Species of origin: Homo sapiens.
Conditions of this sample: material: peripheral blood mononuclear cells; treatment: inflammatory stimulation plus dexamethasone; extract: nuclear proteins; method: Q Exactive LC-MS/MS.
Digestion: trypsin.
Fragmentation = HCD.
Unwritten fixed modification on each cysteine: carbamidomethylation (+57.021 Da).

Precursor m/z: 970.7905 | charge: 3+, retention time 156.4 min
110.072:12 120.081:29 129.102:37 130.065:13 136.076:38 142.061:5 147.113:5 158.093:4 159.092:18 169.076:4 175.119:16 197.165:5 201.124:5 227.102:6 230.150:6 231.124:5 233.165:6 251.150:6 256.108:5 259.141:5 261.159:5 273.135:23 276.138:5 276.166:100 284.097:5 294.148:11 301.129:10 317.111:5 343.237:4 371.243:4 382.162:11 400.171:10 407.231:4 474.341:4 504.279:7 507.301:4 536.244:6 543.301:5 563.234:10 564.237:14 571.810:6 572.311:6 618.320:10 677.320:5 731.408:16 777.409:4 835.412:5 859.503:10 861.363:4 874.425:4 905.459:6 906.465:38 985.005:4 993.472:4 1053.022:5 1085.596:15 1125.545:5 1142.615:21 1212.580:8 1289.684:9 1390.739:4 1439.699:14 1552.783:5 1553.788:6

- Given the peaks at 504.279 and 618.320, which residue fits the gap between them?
  Between the peaks lies a gap of 114.041, matching asparagine (N), for which the residue mass is 114.043.

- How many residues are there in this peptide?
  Residues: 23.

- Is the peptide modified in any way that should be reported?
  Yes, this peptide has oxidation on M5.

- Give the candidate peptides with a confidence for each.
  NWDDM(ox)KHLWDYTFGPEKLNIDTR
Confidence: high, 99%

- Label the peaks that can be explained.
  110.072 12 H immonium
120.081 29 F immonium
129.102 37 unassigned
130.065 13 unassigned
136.076 38 Y immonium
142.061 5 unassigned
147.113 5 unassigned
158.093 4 y1-NH3
159.092 18 W immonium
169.076 4 unassigned
175.119 16 y1
197.165 5 unassigned
201.124 5 unassigned
227.102 6 internal PE
230.150 6 unassigned
231.124 5 unassigned
233.165 6 unassigned
251.150 6 internal HL
256.108 5 unassigned
259.141 5 y2-NH3
261.159 5 unassigned
273.135 23 a2
276.138 5 internal M(ox)K
276.166 100 y2
284.097 5 unassigned
294.148 11 unassigned
301.129 10 b2
317.111 5 unassigned
343.237 4 unassigned
371.243 4 unassigned
382.162 11 unassigned
400.171 10 unassigned
407.231 4 unassigned
474.341 4 unassigned
504.279 7 y4
507.301 4 unassigned
536.244 6 unassigned
543.301 5 y9++
563.234 10 unassigned
564.237 14 unassigned
571.810 6 y10++
572.311 6 y10++ isotope
618.320 10 y5
677.320 5 unassigned
731.408 16 y6
777.409 4 y13++
835.412 5 unassigned
859.503 10 y7
861.363 4 unassigned
874.425 4 unassigned
905.459 6 unassigned
906.465 38 unassigned
985.005 4 unassigned
993.472 4 unassigned
1053.022 5 y17++
1085.596 15 y9
1125.545 5 unassigned
1142.615 21 y10
1212.580 8 unassigned
1289.684 9 y11
1390.739 4 y12
1439.699 14 unassigned
1552.783 5 unassigned
1553.788 6 y13

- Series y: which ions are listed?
  y1, y2, y4, y5, y6, y7, y9, y10, y11, y12, y13 and y17.